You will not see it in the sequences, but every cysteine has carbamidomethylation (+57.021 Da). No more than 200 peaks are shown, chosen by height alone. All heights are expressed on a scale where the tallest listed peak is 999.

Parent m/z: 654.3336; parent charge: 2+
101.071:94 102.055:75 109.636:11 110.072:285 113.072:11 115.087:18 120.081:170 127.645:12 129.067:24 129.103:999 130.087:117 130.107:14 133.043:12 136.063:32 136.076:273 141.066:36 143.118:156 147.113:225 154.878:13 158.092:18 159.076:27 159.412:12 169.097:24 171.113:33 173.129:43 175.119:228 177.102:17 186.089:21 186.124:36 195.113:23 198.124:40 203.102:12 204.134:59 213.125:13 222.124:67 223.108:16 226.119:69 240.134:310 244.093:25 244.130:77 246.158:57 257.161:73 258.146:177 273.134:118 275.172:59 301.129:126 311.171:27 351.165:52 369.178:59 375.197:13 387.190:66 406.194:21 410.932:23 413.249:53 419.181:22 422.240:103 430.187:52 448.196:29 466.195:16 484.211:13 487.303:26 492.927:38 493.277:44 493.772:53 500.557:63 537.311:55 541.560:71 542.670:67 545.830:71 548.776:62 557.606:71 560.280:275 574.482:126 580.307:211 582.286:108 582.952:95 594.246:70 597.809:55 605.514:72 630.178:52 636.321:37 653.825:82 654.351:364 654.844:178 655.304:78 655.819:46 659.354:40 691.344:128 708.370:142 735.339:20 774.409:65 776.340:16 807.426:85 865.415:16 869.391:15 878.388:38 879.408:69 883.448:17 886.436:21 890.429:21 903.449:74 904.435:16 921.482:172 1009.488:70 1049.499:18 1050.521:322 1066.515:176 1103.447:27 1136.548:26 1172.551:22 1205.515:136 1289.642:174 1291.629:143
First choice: EKENVQSAFQK (99%)
Modifications: none; Molecular formula: C56H90N16O20; Share of listed intensity explained: 39%; Bond coverage: 8 of 10; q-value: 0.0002; Protein match: Small GTP-binding protein Rab1 (Tb08.4A8.220, D6XLJ6); Location: 161-171; Neutral mass: 1306.653 Da
Peaks accounted for: 147.113 y1; 275.172 y2; 422.240 y3; 493.277 y4; 580.307 y5; 708.370 y6; 921.482 y8; 1050.521 y9; 258.146 b2; 387.190 b3; 886.436 b8; 129.103 y1-H2O; 130.087 y1-NH3; 257.161 y2-H2O; 691.344 y6-NH3; 240.134 b2-H2O; 369.178 b3-H2O; 484.211 b4-NH3; 582.286 b5-H2O; 869.391 b8-NH3; 102.055 a1; 101.071 imm(Q); 120.081 imm(F); 130.107 y1-H2O 13C

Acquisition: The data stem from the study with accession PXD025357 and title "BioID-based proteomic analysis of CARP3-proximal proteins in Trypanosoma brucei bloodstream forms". The sample derives from Trypanosoma brucei. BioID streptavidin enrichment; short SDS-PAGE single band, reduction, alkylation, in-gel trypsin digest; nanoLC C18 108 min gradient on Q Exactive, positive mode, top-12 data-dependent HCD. Sample conditions: material: cells; time: bloodstream form. The peptides result from digestion with trypsin. Instrument for these spectra: Q Exactive. Fragment m/z values are singly charged equivalents where a charge could be assigned, and as recorded otherwise.